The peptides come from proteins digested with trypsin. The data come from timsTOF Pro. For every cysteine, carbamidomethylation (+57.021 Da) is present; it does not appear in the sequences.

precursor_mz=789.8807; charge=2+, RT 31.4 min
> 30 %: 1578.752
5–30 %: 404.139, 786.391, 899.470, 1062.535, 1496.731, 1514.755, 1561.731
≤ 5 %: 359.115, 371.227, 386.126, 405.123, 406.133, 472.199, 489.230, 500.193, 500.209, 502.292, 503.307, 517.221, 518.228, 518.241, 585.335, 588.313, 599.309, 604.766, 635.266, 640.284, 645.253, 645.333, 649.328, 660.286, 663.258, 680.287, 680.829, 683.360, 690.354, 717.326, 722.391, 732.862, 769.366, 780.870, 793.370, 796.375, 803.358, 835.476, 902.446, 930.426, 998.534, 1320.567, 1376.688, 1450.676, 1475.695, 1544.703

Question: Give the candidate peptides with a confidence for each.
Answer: DSSNLYLHM(ox)NQLK
How sure: secure, 98%
Also possible: none

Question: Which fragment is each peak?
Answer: y3-NH3 371.227, b4-H2O 386.126, b4 404.139, a5 489.230, b5-NH3 500.193, y4 502.292, b5 517.221, y5-CH4SO 585.335, y9++ 588.313, y10++ 645.333, y5 649.328, b11++ 660.286, b6-NH3 663.258, b6 680.287, y6-CH4SO 722.391, y6-NH3 769.366, p-H2O++ 780.870, y6 786.391, b7 793.370, y7-CH4SO 835.476, y7 899.470, b8 930.426, y8-CH4SO 998.534, y8 1062.535, y11 1376.688, p 1578.752

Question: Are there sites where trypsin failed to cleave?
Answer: Count: 0.

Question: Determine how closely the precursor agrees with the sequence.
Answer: Expected m/z 789.8827; deviation -2.5 ppm.